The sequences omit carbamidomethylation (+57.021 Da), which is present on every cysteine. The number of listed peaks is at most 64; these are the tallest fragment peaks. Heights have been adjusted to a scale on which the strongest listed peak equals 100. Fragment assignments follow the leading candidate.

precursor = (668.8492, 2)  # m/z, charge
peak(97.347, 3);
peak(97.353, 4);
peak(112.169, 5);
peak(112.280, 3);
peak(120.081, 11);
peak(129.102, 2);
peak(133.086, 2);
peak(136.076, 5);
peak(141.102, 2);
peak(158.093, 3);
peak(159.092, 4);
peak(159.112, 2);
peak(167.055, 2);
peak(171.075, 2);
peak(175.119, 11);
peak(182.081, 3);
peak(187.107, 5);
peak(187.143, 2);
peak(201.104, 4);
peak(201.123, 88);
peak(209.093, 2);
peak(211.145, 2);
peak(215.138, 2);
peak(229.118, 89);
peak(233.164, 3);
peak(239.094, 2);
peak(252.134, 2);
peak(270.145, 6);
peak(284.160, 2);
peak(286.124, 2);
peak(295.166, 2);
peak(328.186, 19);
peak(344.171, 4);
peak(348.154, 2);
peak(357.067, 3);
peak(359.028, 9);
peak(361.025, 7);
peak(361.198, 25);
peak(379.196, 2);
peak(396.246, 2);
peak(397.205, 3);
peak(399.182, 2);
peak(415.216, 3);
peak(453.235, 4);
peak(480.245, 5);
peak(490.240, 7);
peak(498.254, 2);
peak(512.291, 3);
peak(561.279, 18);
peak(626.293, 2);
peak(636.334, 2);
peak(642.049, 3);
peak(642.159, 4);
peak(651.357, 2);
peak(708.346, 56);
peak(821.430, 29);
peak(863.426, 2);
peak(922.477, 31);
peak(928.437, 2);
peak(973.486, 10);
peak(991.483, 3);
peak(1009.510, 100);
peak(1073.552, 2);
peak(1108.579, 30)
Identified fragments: 175.119 y1, 361.198 y2, 490.240 y3, 561.279 y4, 708.346 y5, 821.430 y6, 922.477 y7, 1009.510 y8, 1108.579 y9, 229.118 b2, 328.186 b3, 415.216 b4, 158.093 y1-NH3, 344.171 y2-NH3, 397.205 b4-H2O, 498.254 b5-H2O, 201.123 a2, 159.112 internal VS-CO, 187.107 internal VS, 187.143 internal TL-CO, 215.138 internal TL, 348.154 internal FAE, 120.081 immonium F, 159.092 immonium W
What it could be:
  DLVSTLFAEWR (0.99)
Molecular formula: C62H93N15O18
Calculated mass: 1335.6823 Da
Precursor mass error: +1.2 ppm
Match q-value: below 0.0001
Order taken from the database: D1-L2

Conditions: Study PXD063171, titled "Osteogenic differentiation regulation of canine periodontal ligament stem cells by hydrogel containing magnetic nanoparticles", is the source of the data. The specimen is from Canis lupus lupus. Experimental condition: material: periodontal ligament stem cells. The digest was prepared with trypsin. Acquired on Q Exactive.